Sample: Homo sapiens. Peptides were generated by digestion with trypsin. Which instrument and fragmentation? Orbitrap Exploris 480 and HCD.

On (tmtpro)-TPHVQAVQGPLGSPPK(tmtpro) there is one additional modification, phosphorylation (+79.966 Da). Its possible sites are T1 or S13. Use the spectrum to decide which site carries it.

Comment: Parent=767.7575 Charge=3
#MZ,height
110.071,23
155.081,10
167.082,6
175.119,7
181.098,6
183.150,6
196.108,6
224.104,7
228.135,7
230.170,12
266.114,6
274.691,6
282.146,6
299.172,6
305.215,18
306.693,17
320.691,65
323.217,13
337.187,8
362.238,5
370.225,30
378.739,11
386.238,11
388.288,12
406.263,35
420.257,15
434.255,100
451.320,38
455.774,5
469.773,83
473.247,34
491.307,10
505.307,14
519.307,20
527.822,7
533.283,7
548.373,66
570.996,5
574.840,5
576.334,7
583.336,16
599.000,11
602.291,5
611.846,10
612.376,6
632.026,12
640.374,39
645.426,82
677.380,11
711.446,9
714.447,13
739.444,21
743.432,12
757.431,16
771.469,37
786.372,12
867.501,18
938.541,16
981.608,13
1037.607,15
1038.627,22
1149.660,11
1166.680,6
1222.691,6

ion(s): b3(2+) at 320.691, b5(2+) at 434.255 and b6(2+) at 469.773 | fits: S13 | does not fit: T1. The modification is located at S13, i.e. (tmtpro)-TPHVQAVQGPLGS(ph)PPK(tmtpro).

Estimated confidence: firm, 99%
Marked peaks:
110.071: H immonium
155.081: internal GP
228.135: internal VQ
274.691: y2(2+)
299.172: internal VQA
305.215: intact tag
320.691: b3(2+)
323.217: y3(2+)
370.225: b4(2+)
386.238: y5-H3PO4(2+)
406.263: b1
434.255: b5(2+)
451.320: y1
469.773: b6(2+)
491.307: y7-H3PO4(2+)
519.307: b7(2+)
533.283: internal PHVQA
548.373: y2
583.336: b8(2+)
611.846: b9(2+)
612.376: a3
640.374: b3
645.426: y3
711.446: a4
714.447: y4-H3PO4
739.444: b4
771.469: y5-H3PO4
867.501: b5
938.541: b6
981.608: y7-H3PO4
1037.607: b7
1038.627: y8-H3PO4
1166.680: y9-H3PO4
1222.691: b9